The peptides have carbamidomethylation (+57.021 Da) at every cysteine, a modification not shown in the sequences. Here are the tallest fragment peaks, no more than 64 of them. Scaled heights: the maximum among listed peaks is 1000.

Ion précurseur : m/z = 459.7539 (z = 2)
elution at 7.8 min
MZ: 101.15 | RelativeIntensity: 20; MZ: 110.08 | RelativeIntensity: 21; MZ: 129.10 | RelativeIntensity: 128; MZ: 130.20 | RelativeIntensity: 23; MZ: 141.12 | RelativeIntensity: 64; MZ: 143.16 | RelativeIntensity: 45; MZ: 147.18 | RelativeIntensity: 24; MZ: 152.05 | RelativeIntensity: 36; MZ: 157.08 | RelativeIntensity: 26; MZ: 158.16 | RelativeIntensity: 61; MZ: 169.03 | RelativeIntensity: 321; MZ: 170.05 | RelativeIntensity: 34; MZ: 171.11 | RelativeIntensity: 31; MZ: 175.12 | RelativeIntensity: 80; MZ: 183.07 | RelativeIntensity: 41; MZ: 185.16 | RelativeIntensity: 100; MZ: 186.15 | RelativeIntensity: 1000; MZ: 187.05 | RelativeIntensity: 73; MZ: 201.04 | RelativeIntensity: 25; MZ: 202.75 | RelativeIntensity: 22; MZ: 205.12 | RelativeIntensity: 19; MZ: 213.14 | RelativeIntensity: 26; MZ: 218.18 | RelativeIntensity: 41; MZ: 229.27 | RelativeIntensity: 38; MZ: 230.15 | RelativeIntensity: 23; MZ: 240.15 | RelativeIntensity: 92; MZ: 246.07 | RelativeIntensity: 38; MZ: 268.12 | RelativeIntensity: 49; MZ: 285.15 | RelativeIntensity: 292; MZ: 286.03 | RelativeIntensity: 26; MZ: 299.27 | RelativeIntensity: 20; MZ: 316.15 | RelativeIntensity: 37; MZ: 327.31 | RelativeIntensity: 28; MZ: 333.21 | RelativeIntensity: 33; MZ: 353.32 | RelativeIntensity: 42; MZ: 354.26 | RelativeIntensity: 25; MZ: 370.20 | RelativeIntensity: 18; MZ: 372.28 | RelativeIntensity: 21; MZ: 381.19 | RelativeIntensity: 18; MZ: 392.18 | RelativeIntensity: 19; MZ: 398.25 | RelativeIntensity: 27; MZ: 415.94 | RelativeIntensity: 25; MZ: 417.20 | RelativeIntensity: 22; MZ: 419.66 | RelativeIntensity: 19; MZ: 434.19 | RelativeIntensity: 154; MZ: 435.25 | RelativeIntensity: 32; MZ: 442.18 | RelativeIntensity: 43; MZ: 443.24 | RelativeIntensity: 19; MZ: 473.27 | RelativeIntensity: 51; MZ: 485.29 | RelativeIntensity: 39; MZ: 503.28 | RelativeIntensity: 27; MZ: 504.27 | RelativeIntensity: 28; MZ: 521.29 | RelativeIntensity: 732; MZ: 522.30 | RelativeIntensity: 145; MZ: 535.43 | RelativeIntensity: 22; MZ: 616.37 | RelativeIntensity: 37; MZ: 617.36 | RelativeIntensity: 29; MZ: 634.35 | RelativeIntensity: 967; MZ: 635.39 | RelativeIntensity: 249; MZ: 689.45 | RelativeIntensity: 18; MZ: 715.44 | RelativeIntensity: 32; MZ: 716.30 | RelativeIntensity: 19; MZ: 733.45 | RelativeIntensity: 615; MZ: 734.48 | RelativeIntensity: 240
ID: GQVLSTSAR
Estimated probability: 0.99
Modifications: none | Monoisotopic mass: 917.4930 Da | Matched intensity: 79% | Cleavages seen: 7 of 8 | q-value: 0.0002 | Organism: Homo sapiens | Measured neutral mass: 917.493 Da
Interpreted peaks: {"b(2)+": 186.15, "y(6)+": 634.35, "y(5)+": 521.29, "y(7)+": 733.45, "b(2)-NH3+": 169.03, "b(3)+": 285.15, "y(6)+ isotope": 635.39, "y(7)+ isotope": 734.48, "y(4)+": 434.19, "y(5)+ isotope": 522.30, "y(1)+": 175.12, "b(3)-NH3+": 268.12, "b(5)+": 485.29, "y(2)+": 246.07, "y(6)-H2O+": 616.37, "y(3)-NH3+": 316.15, "y(3)+": 333.21, "y(4)+ isotope": 435.25, "y(7)-H2O+": 715.44, "y(5)-NH3+": 504.27, "y(5)-H2O+": 503.28, "b(4)+": 398.25, "y(1)-H2O+": 157.08, "y(4)-NH3+": 417.20, "y(7)-H2O+ isotope": 716.30, "b(4)-NH3+": 381.19}

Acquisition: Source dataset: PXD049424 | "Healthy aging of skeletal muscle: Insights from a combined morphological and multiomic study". The sample was sourced from Homo sapiens. Conditions of this sample: material: skeletal muscle biopsy; clinical group: healthy (no neuromuscular disorder); extract: whole tissue protein lysate, tryptic digest. Cleavage enzyme: trypsin. The instrument was Orbitrap Fusion Lumos, and the fragmentation method was HCD. Low-resolution MS/MS; allow 0.5 m/z on fragment masses.